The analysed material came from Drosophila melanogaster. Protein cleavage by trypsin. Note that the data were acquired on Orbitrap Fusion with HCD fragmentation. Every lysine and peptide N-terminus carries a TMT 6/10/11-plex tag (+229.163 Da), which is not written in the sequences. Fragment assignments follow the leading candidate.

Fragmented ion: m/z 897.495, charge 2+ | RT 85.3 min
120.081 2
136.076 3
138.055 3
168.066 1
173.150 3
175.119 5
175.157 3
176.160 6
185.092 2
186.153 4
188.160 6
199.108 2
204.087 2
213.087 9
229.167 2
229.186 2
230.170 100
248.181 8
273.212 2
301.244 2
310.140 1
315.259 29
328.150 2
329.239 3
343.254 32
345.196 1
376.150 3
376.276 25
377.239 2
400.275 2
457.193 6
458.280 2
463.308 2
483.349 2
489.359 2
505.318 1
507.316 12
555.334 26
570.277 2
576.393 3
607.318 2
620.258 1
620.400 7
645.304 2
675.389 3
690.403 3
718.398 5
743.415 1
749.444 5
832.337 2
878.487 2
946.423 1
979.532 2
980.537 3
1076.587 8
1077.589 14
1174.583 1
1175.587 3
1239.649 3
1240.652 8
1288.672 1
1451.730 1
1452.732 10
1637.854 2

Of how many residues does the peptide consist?
11 residues long.

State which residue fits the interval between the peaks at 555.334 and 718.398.
The gap comes to 163.064. The residue that fits is tyrosine (Y), residue mass 163.063.

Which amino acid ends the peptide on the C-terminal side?
K (lysine).

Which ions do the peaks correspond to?
376.276	y1+ +K
507.316	y2+ +M
620.400	y3+ +I
749.444	y4+ +E
878.487	y5+ +E
979.532	y6+ +T
1076.587	y7+ +P
1239.649	y8+ +Y
1451.730	y10+ +PD
343.254	b1+ +L
555.334	b3+ +PD
718.398	b4+ +Y
1174.583	b8+
315.259	a1+
690.403	a4+
310.140	int(PTE-H2O)
328.150	int(PTE)
376.150	int(PDY)
457.193	int(PTEE)
570.277	int(PTEEI)
136.076	imm Y
230.170	tag ion

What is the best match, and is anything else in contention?
LPDYPTEEIMK [confident]

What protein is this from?
E3 ubiquitin-protein ligase Ufd4 (Ufd4, Q9VL06), residues 2702 to 2712.